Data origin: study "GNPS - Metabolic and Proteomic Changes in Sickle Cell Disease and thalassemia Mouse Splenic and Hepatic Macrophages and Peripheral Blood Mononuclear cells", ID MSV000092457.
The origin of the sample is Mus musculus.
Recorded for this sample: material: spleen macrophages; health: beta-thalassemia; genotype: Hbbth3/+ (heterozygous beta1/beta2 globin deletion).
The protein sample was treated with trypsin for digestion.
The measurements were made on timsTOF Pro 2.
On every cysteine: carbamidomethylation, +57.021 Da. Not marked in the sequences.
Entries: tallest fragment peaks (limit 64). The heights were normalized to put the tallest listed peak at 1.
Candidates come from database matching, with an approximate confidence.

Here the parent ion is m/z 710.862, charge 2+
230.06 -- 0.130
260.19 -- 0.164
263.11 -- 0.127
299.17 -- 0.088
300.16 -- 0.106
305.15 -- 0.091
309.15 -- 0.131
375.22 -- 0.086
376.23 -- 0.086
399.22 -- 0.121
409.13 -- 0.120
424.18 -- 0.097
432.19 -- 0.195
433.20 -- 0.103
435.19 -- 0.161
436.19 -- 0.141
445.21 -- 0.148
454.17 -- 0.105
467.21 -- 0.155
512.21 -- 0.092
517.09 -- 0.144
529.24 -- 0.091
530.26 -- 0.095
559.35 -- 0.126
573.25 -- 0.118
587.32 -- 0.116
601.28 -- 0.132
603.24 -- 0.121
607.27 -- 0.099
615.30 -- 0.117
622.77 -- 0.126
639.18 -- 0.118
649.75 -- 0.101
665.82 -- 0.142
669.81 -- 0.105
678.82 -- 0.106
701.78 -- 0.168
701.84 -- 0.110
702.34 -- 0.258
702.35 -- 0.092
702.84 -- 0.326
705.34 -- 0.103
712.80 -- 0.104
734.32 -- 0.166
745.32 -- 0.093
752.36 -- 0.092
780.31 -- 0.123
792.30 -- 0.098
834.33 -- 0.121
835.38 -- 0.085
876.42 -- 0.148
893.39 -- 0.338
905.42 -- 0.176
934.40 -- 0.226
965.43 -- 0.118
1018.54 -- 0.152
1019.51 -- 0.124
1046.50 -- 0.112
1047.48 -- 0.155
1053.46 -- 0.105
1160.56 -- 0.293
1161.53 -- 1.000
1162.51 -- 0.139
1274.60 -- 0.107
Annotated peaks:
  260.19 y2
  375.22 y3
  399.22 y7-H2O^2
  435.19 b3
  467.21 b8^2
  559.35 y5
  702.35 precursor-NH3^2
  734.32 b6
  1046.50 b9
  1161.53 b10
  1274.60 b11
Peptide: RYDGNQQALDLK (0.99)
PTMs: none
Calculated monoisotopic mass: 1419.7106 Da
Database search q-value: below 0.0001
Observed mass: 1419.709 Da